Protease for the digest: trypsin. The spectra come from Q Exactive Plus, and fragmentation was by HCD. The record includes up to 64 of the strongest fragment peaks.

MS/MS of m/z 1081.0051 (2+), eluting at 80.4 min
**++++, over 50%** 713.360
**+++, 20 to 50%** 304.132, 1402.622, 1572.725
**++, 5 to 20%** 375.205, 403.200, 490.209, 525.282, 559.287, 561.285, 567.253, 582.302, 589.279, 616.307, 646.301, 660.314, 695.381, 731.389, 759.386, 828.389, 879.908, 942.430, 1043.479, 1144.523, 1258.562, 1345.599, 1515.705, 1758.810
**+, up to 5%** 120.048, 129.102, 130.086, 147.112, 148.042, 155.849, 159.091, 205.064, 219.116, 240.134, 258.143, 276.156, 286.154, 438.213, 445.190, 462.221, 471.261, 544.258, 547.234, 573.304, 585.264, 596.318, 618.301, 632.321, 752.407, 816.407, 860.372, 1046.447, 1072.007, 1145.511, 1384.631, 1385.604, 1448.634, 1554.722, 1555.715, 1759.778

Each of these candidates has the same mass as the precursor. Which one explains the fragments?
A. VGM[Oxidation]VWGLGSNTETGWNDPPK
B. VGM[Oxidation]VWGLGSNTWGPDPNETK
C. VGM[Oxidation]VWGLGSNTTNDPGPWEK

Answer: C
Matching the b and y ions to the spectrum gives 16 for A, 16 for B and 23 for C.

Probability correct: 99%
Peak labels:
ion	m/z
a2	129.102
y1-NH3	130.086
y1	147.112
W immonium	159.091
internal GM[Oxidation]	205.064
b3-CH4SO	240.134
y2-H2O	258.143
y2	276.156
internal VW	286.154
b3	304.132
a4	375.205
b4	403.200
internal PGPW	438.213
internal GM[Oxidation]VW	490.209
b5-CH4SO	525.282
y4	559.287
a5	561.285
internal PGPWE	567.253
b6-CH4SO	582.302
b5	589.279
y5	616.307
a6	618.301
b6	646.301
y6	713.360
a7	731.389
b8-CH4SO	752.407
b7	759.386
b8	816.407
y7	828.389
y16²⁺	879.908
y8	942.430
y9	1043.479
precursor-H2O²⁺	1072.007
y10	1144.523
y11	1258.562
y12	1345.599
y13-NH3	1385.604
y13	1402.622
b14	1448.634
y14	1515.705
y15-H2O	1554.722
y15-NH3	1555.715
y15	1572.725
y16	1758.810